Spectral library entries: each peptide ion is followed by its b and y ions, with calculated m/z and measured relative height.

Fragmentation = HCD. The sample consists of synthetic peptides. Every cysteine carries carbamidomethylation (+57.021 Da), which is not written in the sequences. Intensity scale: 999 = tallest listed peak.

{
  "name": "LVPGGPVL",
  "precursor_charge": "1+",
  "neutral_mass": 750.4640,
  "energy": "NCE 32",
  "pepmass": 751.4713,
  "mz_array": [213.160, 328.223, 385.245, 424.255, 442.266, 521.308, 539.319, 638.387],
  "intensity_array": [50, 130, 70, 10, 20, 80, 999, 20],
  "ann": ["b2", "y3", "y4", "b5", "y5", "b6", "y6", "y7"]
}

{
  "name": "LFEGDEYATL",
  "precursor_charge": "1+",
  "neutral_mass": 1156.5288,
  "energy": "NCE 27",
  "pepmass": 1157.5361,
  "mz_array": [261.160, 390.202, 562.251, 691.293, 854.357, 897.384, 925.394, 1026.442],
  "intensity_array": [689, 559, 899, 999, 809, 539, 549, 609],
  "ann": ["b2", "b3", "b5", "b6", "b7", "y8", "b8", "b9"]
}

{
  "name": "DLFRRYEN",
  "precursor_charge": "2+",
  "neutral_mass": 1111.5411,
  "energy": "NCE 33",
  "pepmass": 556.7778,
  "mz_array": [133.061, 229.118, 344.698, 426.230, 490.751, 499.264, 581.268],
  "intensity_array": [160, 130, 120, 60, 999, 959, 50],
  "ann": ["y1", "b2", "b5^2", "b6^2", "b7^2", "y7^2", "y4"]
}